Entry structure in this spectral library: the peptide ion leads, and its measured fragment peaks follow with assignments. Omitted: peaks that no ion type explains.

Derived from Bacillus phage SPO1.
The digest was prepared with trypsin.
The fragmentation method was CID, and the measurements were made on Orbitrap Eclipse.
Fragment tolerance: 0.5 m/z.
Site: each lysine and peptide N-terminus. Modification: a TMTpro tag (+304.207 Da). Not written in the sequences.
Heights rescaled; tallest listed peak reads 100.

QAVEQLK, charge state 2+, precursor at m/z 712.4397
405.25|9 = a1
433.14|62 = b1
451.26|100 = y1
452.19|12 = y1 iso1
476.06|14 = a2
504.16|62 = b2
564.18|48 = y2
565.17|6 = y2 iso1
575.19|6 = a3
603.17|74 = b3
675.20|19 = y3-NH3
692.18|56 = y3
693.07|7 = y3 iso1
703.15|32 = prec-H2O^2
732.19|61 = b4
733.18|7 = b4 iso1
803.27|16 = y4-H2O
821.23|85 = y4
822.20|11 = y4 iso1
860.15|55 = b5
920.24|48 = y5
921.18|9 = y5 iso1
973.35|92 = b6
991.43|93 = y6
992.60|13 = y6 iso1
Assignment confidence: very high, 99%

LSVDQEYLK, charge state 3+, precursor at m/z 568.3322
364.24|8 = y3^2
418.18|4 = b1
424.23|5 = b5^2
451.15|60 = y1
452.15|8 = y1 iso1
488.71|43 = b6^2
550.16|2 = y6^2
564.13|7 = y2
604.02|5 = b3
626.77|100 = b8^2
719.11|4 = b4
727.13|9 = y3
728.29|2 = y3 iso1
847.13|3 = b5
976.32|20 = b6
1139.24|3 = b7
1140.39|1 = b7 iso1
Assignment confidence: very high, 99%

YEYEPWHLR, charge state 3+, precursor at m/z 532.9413
288.09|5 = y2
354.76|100 = y5^2
410.06|11 = y6-H2O^2
425.10|17 = y3
426.14|6 = y3 iso1
468.20|9 = b1
500.73|15 = y7^2
579.14|10 = b2-H2O
597.08|51 = b2
598.10|7 = b2 iso1
611.09|10 = y4
655.08|8 = b7^2
708.18|91 = y5
709.27|19 = y5 iso1
760.10|36 = b3
761.12|8 = b3 iso1
837.19|5 = y6
889.17|47 = b4
890.13|13 = b4 iso1
Assignment confidence: very high, 99%

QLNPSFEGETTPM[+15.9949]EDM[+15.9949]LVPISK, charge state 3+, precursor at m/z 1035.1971
651.56|10 = y3
748.06|100 = y4
749.22|26 = y4 iso1
798.08|10 = y11^2
1129.41|15 = b17^2
1178.93|77 = b18^2
1283.80|4 = b20^2
Assignment confidence: very high, 99%